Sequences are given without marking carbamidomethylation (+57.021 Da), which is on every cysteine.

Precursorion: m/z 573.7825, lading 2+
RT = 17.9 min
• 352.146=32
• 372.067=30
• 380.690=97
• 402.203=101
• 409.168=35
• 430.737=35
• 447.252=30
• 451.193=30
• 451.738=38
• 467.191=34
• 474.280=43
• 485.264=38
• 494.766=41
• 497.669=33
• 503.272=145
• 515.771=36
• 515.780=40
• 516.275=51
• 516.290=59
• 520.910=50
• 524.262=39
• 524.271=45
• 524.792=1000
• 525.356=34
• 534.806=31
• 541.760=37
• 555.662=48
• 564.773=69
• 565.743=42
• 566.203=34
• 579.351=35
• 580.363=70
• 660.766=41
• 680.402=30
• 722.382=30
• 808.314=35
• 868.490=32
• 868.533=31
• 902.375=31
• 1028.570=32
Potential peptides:
1. T[+79.9663]PTSTPVHVK, 0.98
Mods: phosphorylation on T1
Cleavages seen: 4 of 9
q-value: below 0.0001
From protein: YEATS domain-containing protein 2 (YEATS2, Q9ULM3)
Position in protein: 478-487
Organism: Homo sapiens
Neutral mass: 1145.550 Da
Order not fixed by the main ion series: T1-P2, T3-S4, P6-H8, V9-K10
Fragment ions: 402.20 [b8-H3PO4^2], 451.19 [b8^2], 451.74 [b9-H3PO4^2], 524.79 [prec-H3PO4^2], 564.77 [prec-H2O^2], 579.35 [y5], 680.40 [y6], 868.49 [y8]

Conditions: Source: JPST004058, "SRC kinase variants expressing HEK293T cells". Organism: Homo sapiens. Sample conditions: strain: HEK293T; material: cell lysate; extract: TiO2 phosphopeptide enrichment. Cleavage enzyme: trypsin.